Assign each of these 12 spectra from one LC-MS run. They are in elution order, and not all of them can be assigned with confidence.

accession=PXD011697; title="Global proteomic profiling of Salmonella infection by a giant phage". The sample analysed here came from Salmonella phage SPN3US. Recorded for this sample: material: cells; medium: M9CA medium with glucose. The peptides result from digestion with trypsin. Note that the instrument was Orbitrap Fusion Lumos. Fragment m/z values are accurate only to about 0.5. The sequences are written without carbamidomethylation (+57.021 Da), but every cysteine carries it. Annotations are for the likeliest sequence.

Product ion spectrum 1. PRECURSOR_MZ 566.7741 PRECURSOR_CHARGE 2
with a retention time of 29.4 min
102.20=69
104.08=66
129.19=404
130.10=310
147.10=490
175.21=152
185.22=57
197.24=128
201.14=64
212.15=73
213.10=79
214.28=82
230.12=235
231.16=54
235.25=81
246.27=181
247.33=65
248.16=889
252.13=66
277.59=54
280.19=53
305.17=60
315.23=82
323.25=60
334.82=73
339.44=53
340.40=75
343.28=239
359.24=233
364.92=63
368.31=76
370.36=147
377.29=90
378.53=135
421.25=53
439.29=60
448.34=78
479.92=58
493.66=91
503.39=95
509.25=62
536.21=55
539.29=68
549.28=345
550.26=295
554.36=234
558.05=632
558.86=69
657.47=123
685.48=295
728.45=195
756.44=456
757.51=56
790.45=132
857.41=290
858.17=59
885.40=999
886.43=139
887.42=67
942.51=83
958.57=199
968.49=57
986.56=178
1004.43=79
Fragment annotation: [(147.10, "y1"), (248.16, "y2"), (377.29, "y3"), (448.34, "y4"), (790.45, "y7"), (214.28, "b2"), (343.28, "b3"), (554.36, "b5"), (685.48, "b6"), (756.44, "b7"), (885.40, "b8"), (986.56, "b9"), (129.19, "y1-18"), (359.24, "y3-18"), (197.24, "b2-17"), (968.49, "b9-18"), (315.23, "a3"), (728.45, "a7"), (958.57, "a9"), (558.05, "prec-18^2+"), (104.08, "imm M"), (757.51, "b7 isotope"), (886.43, "b8 isotope")]
Match: GREPNMAETK [confident]

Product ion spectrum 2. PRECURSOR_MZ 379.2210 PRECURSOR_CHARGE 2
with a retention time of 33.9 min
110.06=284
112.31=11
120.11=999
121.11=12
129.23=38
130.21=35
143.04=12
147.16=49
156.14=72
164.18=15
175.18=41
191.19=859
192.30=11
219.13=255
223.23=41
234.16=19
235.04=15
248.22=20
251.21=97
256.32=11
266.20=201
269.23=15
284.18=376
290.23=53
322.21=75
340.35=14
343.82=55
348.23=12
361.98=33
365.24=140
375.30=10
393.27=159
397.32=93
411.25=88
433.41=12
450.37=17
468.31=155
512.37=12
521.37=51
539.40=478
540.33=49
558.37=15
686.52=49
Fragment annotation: [(147.16, "y1"), (284.18, "y2"), (397.32, "y3"), (468.31, "y4"), (539.40, "y5"), (686.52, "y6"), (343.82, "y6^2+"), (219.13, "b2"), (290.23, "b3"), (129.23, "y1-18"), (266.20, "y2-18"), (521.37, "y5-18"), (191.19, "a2"), (110.06, "imm H"), (120.11, "imm F"), (540.33, "y5 isotope")]
Match: AFAALHK [confident]

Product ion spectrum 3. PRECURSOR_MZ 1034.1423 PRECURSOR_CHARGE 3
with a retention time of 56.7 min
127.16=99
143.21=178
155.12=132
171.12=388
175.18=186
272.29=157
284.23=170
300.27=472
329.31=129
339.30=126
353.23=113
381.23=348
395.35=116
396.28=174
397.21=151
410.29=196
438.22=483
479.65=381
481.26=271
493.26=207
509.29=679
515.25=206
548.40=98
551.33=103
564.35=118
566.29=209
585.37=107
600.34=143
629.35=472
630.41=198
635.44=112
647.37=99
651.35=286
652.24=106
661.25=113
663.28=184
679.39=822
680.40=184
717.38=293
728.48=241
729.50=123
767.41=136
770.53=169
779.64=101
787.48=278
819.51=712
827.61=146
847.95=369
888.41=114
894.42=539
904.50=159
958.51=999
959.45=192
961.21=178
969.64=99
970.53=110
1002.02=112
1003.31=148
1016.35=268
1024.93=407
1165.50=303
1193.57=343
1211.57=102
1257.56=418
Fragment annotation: [(827.61, "y7"), (600.34, "y11^2+"), (1024.93, "y18^2+"), (143.21, "b2^2+"), (679.39, "b12^2+"), (564.35, "y5-17"), (509.29, "b4-17")]
Match: HFLKTVPDNAAYEHDYEGADDMPSHIK [tentative]

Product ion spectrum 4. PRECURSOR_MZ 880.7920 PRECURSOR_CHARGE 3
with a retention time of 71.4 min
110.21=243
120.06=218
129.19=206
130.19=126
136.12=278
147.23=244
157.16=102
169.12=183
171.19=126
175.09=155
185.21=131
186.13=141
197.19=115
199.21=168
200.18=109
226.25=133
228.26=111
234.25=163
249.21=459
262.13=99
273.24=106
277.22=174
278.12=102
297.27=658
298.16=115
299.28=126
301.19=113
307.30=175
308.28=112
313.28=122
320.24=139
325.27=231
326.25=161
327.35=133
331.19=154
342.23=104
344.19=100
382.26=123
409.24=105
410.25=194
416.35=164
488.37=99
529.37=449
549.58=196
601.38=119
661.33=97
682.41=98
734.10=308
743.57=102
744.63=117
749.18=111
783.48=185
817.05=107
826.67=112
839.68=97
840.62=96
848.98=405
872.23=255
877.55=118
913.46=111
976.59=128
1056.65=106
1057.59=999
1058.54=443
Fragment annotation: [(175.09, "y1"), (416.35, "y3"), (1057.59, "y9"), (529.37, "y9^2+"), (734.10, "y13^2+"), (826.67, "y23^3+"), (277.22, "b2"), (749.18, "b7"), (877.55, "b8"), (976.59, "b9"), (157.16, "y1-18"), (661.33, "b6-17"), (249.21, "a2"), (744.63, "y6 or y21-18^3+"), (783.48, "y14^2+ or b15-18^2+"), (136.12, "imm Y"), (1058.54, "y9 isotope")]
Match: YIDDNGAQVVVPAQIPSEVNDKIR [fairly confident]

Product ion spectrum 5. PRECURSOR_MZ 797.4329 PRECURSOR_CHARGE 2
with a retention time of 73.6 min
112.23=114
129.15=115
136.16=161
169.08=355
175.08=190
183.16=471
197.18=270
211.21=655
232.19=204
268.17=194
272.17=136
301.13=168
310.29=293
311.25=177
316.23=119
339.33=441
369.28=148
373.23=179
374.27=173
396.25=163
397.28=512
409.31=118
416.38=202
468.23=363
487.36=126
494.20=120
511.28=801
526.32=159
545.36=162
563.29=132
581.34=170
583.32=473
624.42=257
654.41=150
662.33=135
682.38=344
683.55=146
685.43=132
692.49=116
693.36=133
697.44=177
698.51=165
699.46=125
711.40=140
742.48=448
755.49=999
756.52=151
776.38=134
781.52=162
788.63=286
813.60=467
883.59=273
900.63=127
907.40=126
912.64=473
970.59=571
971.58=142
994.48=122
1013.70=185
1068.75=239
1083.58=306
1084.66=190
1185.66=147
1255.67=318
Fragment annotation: [(175.08, "y1"), (272.17, "y2"), (373.23, "y3"), (900.63, "y8"), (1013.70, "y9"), (112.23, "b1"), (169.08, "b2"), (397.28, "b4"), (468.23, "b5"), (581.34, "b6"), (526.32, "y5-17"), (654.41, "y6-17"), (563.29, "b6-18"), (369.28, "a4"), (788.63, "prec-18^2+")]
Match: [-17.0265]-QGEVAILQTQGLTPR [confident]

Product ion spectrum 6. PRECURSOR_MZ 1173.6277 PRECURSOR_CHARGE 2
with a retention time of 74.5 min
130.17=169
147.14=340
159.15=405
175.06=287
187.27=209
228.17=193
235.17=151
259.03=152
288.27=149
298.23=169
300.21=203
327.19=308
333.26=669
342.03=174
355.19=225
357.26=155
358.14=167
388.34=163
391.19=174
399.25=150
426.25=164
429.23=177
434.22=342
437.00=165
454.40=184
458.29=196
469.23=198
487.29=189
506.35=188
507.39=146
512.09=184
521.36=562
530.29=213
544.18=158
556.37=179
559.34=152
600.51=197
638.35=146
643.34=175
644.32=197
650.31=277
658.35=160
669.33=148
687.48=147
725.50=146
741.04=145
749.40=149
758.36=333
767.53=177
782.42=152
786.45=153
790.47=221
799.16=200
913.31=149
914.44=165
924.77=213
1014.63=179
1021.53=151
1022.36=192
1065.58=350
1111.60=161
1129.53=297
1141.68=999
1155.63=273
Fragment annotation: [(147.14, "y1"), (333.26, "y2"), (434.22, "y3"), (521.36, "y4"), (650.31, "y5"), (749.40, "y6"), (1021.53, "y9"), (355.19, "b3"), (454.40, "b4"), (725.50, "b7"), (782.42, "b8"), (1129.53, "b11"), (130.17, "y1-17"), (1111.60, "b11-18"), (228.17, "a2"), (327.19, "a3"), (426.25, "a4"), (1014.63, "a10"), (159.15, "imm W")]
Match: RVVVTGLGM[+15.9949]LSPVGNTVESTWK [confident]

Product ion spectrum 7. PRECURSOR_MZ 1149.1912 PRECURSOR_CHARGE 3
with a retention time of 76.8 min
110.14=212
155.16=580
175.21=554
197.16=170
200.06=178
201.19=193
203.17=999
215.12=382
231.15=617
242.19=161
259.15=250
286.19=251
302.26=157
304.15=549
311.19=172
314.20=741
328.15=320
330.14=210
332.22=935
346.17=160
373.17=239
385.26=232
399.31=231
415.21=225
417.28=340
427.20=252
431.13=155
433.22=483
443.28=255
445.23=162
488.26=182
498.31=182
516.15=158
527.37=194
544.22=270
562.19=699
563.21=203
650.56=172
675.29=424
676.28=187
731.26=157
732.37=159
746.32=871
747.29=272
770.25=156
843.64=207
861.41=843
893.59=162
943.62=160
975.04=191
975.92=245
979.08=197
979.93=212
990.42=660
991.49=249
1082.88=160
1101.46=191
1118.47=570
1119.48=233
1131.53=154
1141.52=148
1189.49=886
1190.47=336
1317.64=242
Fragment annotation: [(175.21, "y1"), (304.15, "y2"), (433.22, "y3"), (562.19, "y4"), (675.29, "y5"), (746.32, "y6"), (861.41, "y7"), (990.42, "y8"), (1118.47, "y9"), (1189.49, "y10"), (1317.64, "y11"), (231.15, "b2"), (332.22, "b3"), (445.23, "b4"), (516.15, "b5"), (732.37, "b7"), (286.19, "y2-18"), (415.21, "y3-18"), (544.22, "y4-18"), (1101.46, "y9-17"), (427.20, "b4-18"), (498.31, "b5-18"), (203.17, "a2"), (417.28, "a4"), (488.26, "a5"), (110.14, "imm H"), (563.21, "y4 isotope"), (676.28, "y5 isotope"), (747.29, "y6 isotope"), (991.49, "y8 isotope"), (1119.48, "y9 isotope"), (1190.47, "y10 isotope")]
Match: VMTLAESM[+15.9949]TEHPELTAEEIQAQEDAIEEER [confident]

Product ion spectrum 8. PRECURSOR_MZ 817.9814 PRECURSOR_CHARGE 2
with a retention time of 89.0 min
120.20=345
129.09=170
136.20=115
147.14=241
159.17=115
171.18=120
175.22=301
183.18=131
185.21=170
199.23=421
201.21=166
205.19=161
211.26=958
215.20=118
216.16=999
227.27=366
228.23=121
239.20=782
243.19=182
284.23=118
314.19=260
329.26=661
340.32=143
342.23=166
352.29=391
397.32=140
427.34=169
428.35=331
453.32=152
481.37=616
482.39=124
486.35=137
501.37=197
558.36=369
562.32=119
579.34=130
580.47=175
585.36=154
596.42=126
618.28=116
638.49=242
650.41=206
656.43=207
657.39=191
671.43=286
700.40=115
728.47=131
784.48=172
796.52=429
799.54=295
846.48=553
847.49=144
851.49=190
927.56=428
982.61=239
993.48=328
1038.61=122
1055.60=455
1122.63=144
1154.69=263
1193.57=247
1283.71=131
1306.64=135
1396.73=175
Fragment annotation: [(147.14, "y1"), (428.35, "y4"), (638.49, "y6"), (796.52, "y8"), (982.61, "y9"), (227.27, "b2"), (314.19, "b3"), (129.09, "y1-18"), (201.21, "y2-17"), (199.23, "a2"), (159.17, "imm W")]
Match: LLSPELWGTPLPLAK [fairly confident]

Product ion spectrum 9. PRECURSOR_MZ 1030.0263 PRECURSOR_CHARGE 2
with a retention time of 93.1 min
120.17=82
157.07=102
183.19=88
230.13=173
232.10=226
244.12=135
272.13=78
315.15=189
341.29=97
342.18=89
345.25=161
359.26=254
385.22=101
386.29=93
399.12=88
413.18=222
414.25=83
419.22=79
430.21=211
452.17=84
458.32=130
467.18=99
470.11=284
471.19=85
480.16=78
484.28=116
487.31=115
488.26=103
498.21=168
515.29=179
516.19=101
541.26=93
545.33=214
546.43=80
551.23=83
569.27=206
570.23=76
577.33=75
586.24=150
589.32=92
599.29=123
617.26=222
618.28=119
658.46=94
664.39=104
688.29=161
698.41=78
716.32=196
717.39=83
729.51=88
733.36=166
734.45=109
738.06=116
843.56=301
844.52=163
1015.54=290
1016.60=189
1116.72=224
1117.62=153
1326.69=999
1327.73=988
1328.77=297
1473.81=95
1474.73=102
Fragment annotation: [(232.10, "y2"), (345.25, "y3"), (458.32, "y4"), (545.33, "y5"), (658.46, "y6"), (729.51, "y7"), (843.56, "y8"), (1015.54, "y10"), (1116.72, "y11"), (1326.69, "y13"), (1473.81, "y14"), (157.07, "b2"), (272.13, "b3"), (515.29, "b5"), (586.24, "b6"), (733.36, "b7"), (498.21, "b5-17"), (569.27, "b6-17"), (716.32, "b7-17"), (244.12, "a3"), (487.31, "a5"), (120.17, "imm F"), (546.43, "y5 isotope"), (570.23, "b6-17 isotope"), (717.39, "b7-17 isotope"), (844.52, "y8 isotope"), (1016.60, "y10 isotope"), (1117.62, "y11 isotope"), (1327.73, "y13 isotope"), (1474.73, "y14 isotope")]
Match: GVDNEAFPLTGDNALSLLGR [confident]

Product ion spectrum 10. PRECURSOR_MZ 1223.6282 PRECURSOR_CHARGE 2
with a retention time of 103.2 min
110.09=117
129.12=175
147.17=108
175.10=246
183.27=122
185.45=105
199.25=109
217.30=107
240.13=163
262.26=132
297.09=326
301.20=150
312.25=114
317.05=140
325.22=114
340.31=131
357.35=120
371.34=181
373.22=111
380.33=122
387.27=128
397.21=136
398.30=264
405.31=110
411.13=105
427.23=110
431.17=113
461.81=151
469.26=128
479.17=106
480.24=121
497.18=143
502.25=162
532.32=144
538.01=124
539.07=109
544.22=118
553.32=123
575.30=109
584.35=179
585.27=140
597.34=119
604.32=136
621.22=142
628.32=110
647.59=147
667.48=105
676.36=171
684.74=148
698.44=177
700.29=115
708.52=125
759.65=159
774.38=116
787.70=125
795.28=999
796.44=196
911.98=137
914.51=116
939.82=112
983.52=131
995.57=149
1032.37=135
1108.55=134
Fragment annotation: [(147.17, "y1"), (698.44, "y5"), (795.28, "y6"), (995.57, "y8"), (1108.55, "y9"), (340.31, "b3"), (411.13, "b4"), (129.12, "y1-18"), (405.31, "y3-18"), (312.25, "a3"), (796.44, "y6 isotope")]
Match: EIPAQTVASASGLILSIPCDEFK [fairly confident]

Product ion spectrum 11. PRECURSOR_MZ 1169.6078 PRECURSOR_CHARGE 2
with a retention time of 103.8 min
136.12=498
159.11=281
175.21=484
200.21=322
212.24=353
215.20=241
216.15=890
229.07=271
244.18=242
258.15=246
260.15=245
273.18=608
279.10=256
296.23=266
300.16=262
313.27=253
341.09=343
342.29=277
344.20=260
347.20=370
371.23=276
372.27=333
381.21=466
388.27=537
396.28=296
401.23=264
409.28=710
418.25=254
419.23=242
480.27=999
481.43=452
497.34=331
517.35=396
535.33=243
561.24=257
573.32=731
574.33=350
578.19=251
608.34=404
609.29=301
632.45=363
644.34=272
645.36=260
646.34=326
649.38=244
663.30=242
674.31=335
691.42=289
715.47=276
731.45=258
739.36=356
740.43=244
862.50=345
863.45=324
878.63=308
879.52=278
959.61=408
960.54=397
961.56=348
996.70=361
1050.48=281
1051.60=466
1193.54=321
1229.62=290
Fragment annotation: [(175.21, "y1"), (347.20, "y3"), (573.32, "y5"), (644.34, "y6"), (715.47, "y7"), (862.50, "y8"), (296.23, "b3"), (409.28, "b4"), (480.27, "b5"), (608.34, "b6"), (739.36, "b7"), (258.15, "y2-18"), (279.10, "b3-17"), (381.21, "a4"), (574.33, "y5 isotope")]
Match: [-17.0265]-QALLAQMQPGSAALIFAAPEATR [fairly confident]; or NTGVYLTGLQQLGDFTLEAAAR [doubtful]
Different peptides fit this precursor.

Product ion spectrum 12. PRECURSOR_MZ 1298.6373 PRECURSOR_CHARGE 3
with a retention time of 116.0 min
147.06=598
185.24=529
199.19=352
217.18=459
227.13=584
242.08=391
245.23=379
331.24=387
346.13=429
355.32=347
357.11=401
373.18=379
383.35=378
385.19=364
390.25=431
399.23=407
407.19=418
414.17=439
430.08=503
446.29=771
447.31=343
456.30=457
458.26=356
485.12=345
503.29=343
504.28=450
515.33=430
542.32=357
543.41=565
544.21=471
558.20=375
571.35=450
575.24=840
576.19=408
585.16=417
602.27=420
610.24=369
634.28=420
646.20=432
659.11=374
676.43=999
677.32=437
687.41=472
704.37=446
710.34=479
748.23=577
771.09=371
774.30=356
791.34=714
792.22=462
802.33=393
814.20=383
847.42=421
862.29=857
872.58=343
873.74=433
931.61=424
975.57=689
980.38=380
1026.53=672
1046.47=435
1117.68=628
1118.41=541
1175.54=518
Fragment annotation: [(147.06, "y1"), (446.29, "y3"), (575.24, "y4"), (676.43, "y5"), (791.34, "y6"), (862.29, "y7"), (975.57, "y8"), (1046.47, "y9"), (373.18, "b3"), (430.08, "b4"), (1175.54, "b11"), (185.24, "a2"), (1117.68, "y10 or y20^2+"), (576.19, "y4 isotope"), (677.32, "y5 isotope"), (792.22, "y6 isotope")]
Match: VICGITADTIMLQPFPEYNAAQVDEAALADTEWLK [fairly confident]